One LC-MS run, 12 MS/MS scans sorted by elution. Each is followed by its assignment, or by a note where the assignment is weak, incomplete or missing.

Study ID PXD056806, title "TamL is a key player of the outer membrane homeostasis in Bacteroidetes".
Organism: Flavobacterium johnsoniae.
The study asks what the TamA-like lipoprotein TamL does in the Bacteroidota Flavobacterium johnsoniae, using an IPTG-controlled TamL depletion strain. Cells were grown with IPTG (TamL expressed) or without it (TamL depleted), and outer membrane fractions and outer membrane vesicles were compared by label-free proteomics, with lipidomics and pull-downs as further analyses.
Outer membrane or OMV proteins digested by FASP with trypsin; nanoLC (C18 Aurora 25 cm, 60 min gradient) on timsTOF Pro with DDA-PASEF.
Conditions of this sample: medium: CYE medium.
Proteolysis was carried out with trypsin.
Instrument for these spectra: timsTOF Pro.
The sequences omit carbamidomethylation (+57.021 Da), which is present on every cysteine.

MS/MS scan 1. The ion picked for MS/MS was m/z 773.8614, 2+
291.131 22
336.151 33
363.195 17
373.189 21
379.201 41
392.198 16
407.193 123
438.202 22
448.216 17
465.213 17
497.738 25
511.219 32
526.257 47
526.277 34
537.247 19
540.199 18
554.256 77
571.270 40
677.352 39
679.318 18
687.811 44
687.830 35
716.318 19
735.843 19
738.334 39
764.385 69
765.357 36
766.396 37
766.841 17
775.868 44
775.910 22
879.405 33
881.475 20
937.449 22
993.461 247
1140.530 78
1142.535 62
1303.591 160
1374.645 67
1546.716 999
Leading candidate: ATAYFGGDSSDATKR, probability 99%
Bonds covered: 8 of 14
Neutral mass: 1545.708 Da
Peak assignments: 993.461 is y10, 1303.591 is y12, 407.193 is b4, 1140.530 is y11, 554.256 is b5, 764.385 is y7, 1374.645 is y13, 687.811 is y13²⁺, 677.352 is y6, 738.334 is y14²⁺, 765.357 is prec-NH3²⁺, 879.405 is y8, 336.151 is int(TAY)

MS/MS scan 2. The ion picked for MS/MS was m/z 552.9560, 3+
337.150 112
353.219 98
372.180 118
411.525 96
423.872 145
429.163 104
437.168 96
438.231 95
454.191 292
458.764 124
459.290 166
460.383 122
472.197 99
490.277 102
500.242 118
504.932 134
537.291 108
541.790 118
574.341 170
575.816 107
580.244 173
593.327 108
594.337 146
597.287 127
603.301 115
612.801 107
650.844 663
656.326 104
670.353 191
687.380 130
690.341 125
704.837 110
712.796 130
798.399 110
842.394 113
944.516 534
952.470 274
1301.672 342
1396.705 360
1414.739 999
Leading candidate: EINDLQKENNALQK, probability 90%
Bonds covered: 6 of 13
Neutral mass: 1655.846 Da
Peak assignments: 1414.739 is y12, 650.844 is y11²⁺, 944.516 is y8, 1396.705 is y12-H2O, 454.191 is b4-H2O, 952.470 is b8-H2O, 670.353 is y6-NH3, 459.290 is y4, 687.380 is y6, 500.242 is int(QKEN), 798.399 is y7-H2O, 593.327 is y10²⁺, 472.197 is b4

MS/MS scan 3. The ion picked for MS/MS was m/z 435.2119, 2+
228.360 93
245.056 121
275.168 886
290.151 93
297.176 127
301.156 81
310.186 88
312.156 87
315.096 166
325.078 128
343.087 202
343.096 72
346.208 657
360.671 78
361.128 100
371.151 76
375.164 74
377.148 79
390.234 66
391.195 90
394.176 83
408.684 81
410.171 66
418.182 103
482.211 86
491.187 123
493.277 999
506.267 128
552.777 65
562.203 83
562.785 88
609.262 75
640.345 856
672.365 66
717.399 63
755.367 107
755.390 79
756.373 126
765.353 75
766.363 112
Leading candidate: NDFFAAGK, probability 99%
Bonds covered: 5 of 7
Neutral mass: 868.409 Da
Peak assignments: 493.277 is y5, 275.168 is y3, 640.345 is y6, 346.208 is y4, 755.367 is y7, 290.151 is int(FAA), 377.148 is b3, 410.171 is int(DFF)

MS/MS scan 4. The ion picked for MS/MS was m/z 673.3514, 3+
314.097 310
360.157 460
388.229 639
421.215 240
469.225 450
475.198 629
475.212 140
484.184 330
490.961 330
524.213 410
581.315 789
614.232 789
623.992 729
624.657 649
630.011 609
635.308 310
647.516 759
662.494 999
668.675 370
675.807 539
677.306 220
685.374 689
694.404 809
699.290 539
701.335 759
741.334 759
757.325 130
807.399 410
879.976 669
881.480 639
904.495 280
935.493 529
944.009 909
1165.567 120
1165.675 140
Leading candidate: MQENQIKLEECGALVKK, probability 90%
Bonds covered: 5 of 16
Neutral mass: 2017.032 Da
Peak assignments: 944.009 is y16²⁺, 694.404 is y12²⁺, 879.976 is y15²⁺, 388.229 is y7²⁺, 935.493 is y16-NH3²⁺, 904.495 is y8

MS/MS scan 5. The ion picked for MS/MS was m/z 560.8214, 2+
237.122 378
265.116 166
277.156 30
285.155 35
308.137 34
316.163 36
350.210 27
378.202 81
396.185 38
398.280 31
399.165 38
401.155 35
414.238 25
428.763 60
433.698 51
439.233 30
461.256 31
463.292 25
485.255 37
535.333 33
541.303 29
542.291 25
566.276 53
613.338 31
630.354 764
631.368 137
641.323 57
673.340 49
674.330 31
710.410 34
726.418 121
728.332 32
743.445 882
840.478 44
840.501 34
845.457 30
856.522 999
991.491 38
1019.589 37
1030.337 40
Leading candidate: TYIIAQNGLK, probability 90%
Bonds covered: 4 of 9
Neutral mass: 1119.628 Da
Peak assignments: 856.522 is y8, 743.445 is y7, 630.354 is y6, 237.122 is a2, 265.116 is b2, 726.418 is y7-NH3, 378.202 is b3, 428.763 is y8²⁺, 1019.589 is y9, 285.155 is int(NGL), 613.338 is y6-NH3, 277.156 is int(YI), 350.210 is a3, 542.291 is y5-NH3, 414.238 is y4-NH3

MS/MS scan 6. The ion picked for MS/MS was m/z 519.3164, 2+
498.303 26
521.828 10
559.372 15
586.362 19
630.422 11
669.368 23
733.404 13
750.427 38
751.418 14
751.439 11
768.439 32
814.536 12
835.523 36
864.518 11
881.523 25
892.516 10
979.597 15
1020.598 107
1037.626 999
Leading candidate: RIVFAYLR, probability 90%
Bonds covered: 4 of 7
Neutral mass: 1036.618 Da
Peak assignments: 1037.626 is prec, 750.427 is b6, 768.439 is y6, 881.523 is y7, 669.368 is y5, 751.418 is y6-NH3, 733.404 is b6-NH3

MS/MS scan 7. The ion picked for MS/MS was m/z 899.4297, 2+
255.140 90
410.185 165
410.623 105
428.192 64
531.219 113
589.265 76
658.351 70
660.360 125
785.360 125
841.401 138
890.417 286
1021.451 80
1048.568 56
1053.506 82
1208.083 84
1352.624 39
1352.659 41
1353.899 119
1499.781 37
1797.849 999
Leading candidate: NPSFPTTFM[Oxidation]TPGTDIR, probability 60%
Neutral mass: 1796.845 Da
Peak assignments: 1797.849 is prec, 890.417 is prec-H2O²⁺, 785.360 is y14-NH3²⁺, 1053.506 is y9, 1021.451 is b9-H2O, 658.351 is y6, 428.192 is b4-H2O, 1352.659 is y12

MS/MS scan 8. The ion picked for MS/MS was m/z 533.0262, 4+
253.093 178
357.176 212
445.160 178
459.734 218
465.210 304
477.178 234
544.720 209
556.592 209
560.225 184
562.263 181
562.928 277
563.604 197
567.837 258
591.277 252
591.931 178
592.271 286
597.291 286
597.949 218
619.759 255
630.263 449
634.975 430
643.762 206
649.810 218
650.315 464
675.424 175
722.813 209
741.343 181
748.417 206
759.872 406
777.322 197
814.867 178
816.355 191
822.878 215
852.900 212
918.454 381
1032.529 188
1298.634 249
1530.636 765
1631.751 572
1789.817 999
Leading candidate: LLLSANGYHEIGMDHFALK, probability 60%
Neutral mass: 2128.076 Da
Peak assignments: 1789.817 is y16, 1631.751 is y14, 634.975 is y17³⁺, 918.454 is y8, 597.291 is y16³⁺, 459.734 is y8²⁺

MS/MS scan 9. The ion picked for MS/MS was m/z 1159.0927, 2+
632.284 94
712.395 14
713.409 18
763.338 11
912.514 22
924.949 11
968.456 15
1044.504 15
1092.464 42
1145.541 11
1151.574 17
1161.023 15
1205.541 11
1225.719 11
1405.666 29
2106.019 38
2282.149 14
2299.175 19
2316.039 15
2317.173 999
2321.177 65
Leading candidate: VIGLSNQSISILNQSMPEGSDK, probability 90%
Bonds covered: 6 of 21
Neutral mass: 2316.171 Da
Peak assignments: 2317.173 is prec, 632.284 is y6, 1092.464 is y10, 1405.666 is y13, 912.514 is b9, 1044.504 is y20-NH3²⁺, 712.395 is b7, 1225.719 is b12, 763.338 is y7, 1205.541 is y11

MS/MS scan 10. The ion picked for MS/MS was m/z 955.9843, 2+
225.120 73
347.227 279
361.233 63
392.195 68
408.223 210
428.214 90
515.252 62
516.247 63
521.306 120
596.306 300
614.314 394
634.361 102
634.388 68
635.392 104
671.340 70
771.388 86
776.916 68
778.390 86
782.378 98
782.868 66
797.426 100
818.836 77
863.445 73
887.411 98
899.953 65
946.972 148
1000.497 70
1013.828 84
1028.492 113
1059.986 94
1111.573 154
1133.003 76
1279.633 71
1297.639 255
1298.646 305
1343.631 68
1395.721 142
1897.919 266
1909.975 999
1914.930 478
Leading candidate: ADALGSVGESLNYMGVSLK, probability 99%
Bonds covered: 10 of 18
Neutral mass: 1909.954 Da
Peak assignments: 614.314 is b7, 1298.646 is y12 13C, 596.306 is b7-H2O, 347.227 is y3, 1297.639 is y12, 1111.573 is y10, 946.972 is prec-H2O²⁺, 634.361 is y6, 797.426 is y7, 782.378 is b9-H2O, 887.411 is b10, 428.214 is b5, 1279.633 is y12-H2O, 671.340 is b8, 1000.497 is b11, 515.252 is b6

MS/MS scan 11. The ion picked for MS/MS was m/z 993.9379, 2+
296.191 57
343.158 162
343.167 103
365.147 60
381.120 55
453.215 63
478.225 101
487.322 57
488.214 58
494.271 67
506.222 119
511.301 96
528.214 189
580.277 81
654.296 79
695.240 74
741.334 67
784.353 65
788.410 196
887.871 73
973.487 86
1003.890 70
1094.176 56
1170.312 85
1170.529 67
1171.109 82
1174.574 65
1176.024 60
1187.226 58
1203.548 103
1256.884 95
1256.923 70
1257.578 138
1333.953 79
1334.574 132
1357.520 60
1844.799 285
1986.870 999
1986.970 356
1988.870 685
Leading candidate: AAAEYFMDDWFENHLK, probability 90%
Bonds covered: 7 of 15
Neutral mass: 1985.861 Da
Peak assignments: 1986.870 is prec, 1844.799 is y14, 343.158 is b4, 1334.574 is y10, 506.222 is b5, 1203.548 is y9, 511.301 is y4, 973.487 is y7, 494.271 is y4-NH3, 741.334 is y11²⁺, 488.214 is b5-H2O

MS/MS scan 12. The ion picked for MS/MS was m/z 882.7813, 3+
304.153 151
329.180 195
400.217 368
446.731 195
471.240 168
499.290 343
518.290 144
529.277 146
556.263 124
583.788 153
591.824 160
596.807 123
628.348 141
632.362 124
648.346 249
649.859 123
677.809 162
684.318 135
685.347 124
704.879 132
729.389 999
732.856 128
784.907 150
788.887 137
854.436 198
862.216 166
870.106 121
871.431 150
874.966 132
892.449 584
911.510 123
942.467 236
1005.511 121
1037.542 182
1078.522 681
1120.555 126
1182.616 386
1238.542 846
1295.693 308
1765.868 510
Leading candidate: TNIAVQENALQILCGEYPNTIER, probability 90%
Bonds covered: 10 of 22
Neutral mass: 2645.322 Da
Peak assignments: 729.389 is y6, 1238.542 is y10, 1078.522 is y9, 892.449 is y7, 1182.616 is b11, 400.217 is b4, 499.290 is b5, 1295.693 is b12, 329.180 is b3, 446.731 is y7²⁺, 1037.542 is b10-NH3, 518.290 is y4, 732.856 is y12²⁺